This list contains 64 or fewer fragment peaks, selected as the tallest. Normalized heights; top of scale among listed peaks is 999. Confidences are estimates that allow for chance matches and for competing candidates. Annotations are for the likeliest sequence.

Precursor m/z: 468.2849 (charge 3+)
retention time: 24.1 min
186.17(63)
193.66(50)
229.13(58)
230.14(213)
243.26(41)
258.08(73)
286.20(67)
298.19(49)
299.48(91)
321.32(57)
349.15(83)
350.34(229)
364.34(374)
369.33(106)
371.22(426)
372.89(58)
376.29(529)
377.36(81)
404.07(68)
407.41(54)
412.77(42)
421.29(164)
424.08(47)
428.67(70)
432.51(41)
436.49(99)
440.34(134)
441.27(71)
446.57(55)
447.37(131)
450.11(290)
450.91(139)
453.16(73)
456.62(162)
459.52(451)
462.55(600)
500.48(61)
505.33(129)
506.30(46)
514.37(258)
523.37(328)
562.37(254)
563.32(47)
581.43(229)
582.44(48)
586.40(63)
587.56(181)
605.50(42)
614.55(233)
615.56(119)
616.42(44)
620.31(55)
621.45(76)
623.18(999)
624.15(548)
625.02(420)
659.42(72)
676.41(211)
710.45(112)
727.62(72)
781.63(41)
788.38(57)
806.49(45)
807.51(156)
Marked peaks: b4++ = 364.34, y1 = 376.29, y1 iso1 = 377.36, b5++ = 421.29, b6++ = 450.11, y6++ = 459.52, precursor-H2O+++ = 462.55, y2 = 505.33, y2 iso1 = 506.30, b7++ = 514.37, y3 = 562.37, y3 iso1 = 563.32, b3-NH3 = 581.43, b3-NH3 iso1 = 582.44, y4 = 676.41, b4 = 727.62
Leading candidate: (tmt)-RVIENGEK(tmt) [0.99]
PTMs: a TMT 6/10/11-plex tag on the N-terminus and a TMT 6/10/11-plex tag on K8
Theoretical neutral mass: 1401.8346 Da
Mass error: -1.2 ppm
Matched intensity: 37%
Species: Mus musculus

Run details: Species sampled: Mus musculus. Enzyme: trypsin. Instrument used: Orbitrap Fusion Lumos. Fragmentation used: CID. Fragment m/z values are accurate only to about 0.5.